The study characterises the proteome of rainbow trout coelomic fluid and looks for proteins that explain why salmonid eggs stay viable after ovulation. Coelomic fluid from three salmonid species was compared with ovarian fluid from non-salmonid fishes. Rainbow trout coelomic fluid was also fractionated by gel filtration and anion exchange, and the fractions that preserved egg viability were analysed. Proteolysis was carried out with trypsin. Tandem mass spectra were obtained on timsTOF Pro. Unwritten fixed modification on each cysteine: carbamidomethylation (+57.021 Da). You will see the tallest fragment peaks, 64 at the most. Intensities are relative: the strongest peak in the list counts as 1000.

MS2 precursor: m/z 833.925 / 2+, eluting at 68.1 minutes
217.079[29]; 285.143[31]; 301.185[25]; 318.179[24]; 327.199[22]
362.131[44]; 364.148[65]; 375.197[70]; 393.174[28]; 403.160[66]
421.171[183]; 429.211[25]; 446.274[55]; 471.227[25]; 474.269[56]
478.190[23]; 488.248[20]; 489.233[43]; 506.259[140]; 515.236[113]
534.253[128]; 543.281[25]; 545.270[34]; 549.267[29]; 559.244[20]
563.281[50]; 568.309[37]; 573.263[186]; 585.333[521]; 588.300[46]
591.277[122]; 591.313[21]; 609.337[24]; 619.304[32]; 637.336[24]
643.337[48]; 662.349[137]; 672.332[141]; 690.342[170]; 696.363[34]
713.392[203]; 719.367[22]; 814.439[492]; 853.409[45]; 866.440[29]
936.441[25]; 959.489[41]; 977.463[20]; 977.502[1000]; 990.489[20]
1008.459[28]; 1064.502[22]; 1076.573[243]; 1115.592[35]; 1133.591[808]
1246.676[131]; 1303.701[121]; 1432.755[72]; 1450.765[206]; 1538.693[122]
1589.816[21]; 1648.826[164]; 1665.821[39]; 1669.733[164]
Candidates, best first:
1. SEFGLGVYTQPIEAR (0.99)
Molecular formula: C75H115N19O24
Explained intensity: 80%
Neutral mass: 1665.835 Da
Peak labels:
375.197 y3+ +EAR
585.333 y5+ +PI
713.392 y6+ +Q
814.439 y7+ +T
977.502 y8+ +Y
1076.573 y9+ +V
1133.591 y10+ +G
1246.676 y11+ +L
1303.701 y12+ +G
1450.765 y13+ +F
217.079 b2+ +SE
364.148 b3+ +F
421.171 b4+ +G
534.253 b5+ +L
591.277 b6+ +G
690.342 b7+ +V
853.409 b8+ +Y
568.309 y5-NH3+
696.363 y6-NH3+
959.489 y8-H2O+
1432.755 y13-H2O+
403.160 b4-H2O+
573.263 b6-H2O+
672.332 b7-H2O+
936.441 b9-H2O+
1064.502 b10-H2O+
393.174 a4+
506.259 a5+
563.281 a6+
662.349 a7+
318.179 int. FGL
327.199 int. GLGV